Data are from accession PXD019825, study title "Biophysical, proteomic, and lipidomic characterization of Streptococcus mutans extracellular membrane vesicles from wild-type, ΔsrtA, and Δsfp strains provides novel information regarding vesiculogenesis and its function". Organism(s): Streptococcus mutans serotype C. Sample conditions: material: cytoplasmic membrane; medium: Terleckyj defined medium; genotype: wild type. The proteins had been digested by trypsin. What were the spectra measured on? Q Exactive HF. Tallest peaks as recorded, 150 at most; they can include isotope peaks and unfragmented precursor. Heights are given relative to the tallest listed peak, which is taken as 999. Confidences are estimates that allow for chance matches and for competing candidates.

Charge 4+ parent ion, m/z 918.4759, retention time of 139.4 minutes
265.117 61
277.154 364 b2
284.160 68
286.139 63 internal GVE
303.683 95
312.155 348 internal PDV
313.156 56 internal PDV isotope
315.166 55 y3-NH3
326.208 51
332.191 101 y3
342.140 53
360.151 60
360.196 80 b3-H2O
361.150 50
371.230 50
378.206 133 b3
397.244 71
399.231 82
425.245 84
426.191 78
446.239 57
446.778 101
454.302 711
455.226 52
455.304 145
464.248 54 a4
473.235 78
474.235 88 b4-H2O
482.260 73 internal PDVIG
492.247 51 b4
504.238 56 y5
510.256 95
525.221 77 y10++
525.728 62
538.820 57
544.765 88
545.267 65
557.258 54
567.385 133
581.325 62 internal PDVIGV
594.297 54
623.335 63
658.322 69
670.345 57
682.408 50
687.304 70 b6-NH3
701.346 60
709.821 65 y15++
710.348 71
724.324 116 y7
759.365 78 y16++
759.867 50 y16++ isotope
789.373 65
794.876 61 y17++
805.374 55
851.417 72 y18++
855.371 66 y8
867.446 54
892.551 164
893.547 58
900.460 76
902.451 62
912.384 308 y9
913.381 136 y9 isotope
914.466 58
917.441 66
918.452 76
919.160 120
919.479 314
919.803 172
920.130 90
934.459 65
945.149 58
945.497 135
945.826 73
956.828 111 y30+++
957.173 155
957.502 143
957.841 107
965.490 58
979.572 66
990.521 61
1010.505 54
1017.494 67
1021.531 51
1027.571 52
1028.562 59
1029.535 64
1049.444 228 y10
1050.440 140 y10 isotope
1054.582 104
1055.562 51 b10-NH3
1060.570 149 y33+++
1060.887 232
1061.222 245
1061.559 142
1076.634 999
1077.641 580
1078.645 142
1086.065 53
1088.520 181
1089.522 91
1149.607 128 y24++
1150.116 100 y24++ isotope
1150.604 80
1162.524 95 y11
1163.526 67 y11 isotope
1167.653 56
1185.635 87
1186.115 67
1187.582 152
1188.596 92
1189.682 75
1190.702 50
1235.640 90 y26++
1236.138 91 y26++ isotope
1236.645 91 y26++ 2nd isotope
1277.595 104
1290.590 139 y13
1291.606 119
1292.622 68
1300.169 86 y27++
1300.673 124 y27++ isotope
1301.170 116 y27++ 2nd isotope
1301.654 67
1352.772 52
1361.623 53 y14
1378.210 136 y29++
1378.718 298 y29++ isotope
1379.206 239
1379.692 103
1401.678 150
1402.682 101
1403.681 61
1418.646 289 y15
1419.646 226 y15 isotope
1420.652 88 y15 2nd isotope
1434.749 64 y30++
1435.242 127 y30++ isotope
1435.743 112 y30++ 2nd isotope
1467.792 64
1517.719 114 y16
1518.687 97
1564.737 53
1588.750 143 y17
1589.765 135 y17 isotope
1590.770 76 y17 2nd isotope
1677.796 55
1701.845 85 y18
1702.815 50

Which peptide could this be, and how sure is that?
* LYTNPDVIGVETAGALKNIIAVGAGALHGMGYGDNAK (prob. 0.99)

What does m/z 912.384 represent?
At m/z 912.384: y9, corresponding to the last 9 residues (GMGYGDNAK), charge 1+.

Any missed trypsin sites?
The count is 1, after K17.

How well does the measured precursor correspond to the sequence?
Theoretical m/z = 918.4779, thus error = -2.2 ppm.